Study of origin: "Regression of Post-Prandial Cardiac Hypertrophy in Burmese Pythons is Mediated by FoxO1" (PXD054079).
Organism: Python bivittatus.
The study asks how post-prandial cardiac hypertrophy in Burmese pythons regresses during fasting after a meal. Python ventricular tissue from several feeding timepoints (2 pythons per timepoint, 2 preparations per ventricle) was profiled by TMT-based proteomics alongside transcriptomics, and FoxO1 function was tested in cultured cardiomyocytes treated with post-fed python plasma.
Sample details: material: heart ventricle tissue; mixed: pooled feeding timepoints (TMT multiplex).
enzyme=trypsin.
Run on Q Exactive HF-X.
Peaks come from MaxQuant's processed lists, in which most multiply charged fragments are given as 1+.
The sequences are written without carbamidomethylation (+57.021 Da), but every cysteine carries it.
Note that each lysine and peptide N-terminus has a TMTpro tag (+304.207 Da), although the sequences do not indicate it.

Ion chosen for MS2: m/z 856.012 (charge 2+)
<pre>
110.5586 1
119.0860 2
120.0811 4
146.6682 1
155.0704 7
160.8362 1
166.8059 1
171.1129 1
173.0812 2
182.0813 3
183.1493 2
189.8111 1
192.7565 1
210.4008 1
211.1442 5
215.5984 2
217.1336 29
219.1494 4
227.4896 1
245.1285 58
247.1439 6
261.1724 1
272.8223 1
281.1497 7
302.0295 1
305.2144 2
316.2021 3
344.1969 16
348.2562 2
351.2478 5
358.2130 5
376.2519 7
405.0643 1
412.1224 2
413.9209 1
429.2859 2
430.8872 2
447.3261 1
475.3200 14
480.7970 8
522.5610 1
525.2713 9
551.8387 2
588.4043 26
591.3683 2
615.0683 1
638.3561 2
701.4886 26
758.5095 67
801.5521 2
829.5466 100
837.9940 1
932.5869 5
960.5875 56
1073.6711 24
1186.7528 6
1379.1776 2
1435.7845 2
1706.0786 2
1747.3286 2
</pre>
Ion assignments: 182.0813 = y1 +Y, 281.1497 = y2 +V, 525.2713 = y4 +PF, 638.3561 = y5 +L, 376.2519 = b1 +A, 475.3200 = b2 +V, 588.4043 = b3 +L, 701.4886 = b4 +I, 758.5095 = b5 +G, 829.5466 = b6 +A, 960.5875 = b7 +M, 1073.6711 = b8 +I, 1186.7528 = b9 +L, 348.2562 = a1, 447.3261 = a2, 801.5521 = a6, 932.5869 = a7, 171.1129 = internal-IG, 183.1493 = internal-LP-CO, 211.1442 = internal-LP, 217.1336 = internal-PF-CO, 219.1494 = internal-FV-CO, 245.1285 = internal-PF, 247.1439 = internal-FV, 344.1969 = internal-PFV, 358.2130 = internal-MIL, 120.0811 = Imm-F, 305.2144 = intact tag
Matches:
#1 AVLIGAMILPFVY, 99%
Formula: C78[13C]7H136N14[15N]2O18S
Calculated monoisotopic mass: 1710.0115 Da
Intensity explained: 88%
Source protein: Cytochrome c1, heme protein, mitochondrial (LOC103063702, A0A9F5JCQ7)
Protein positions: 358-370
Species: Python bivittatus
Neutral mass: 1710.009 Da
Order not fixed by the main ion series: P10-F11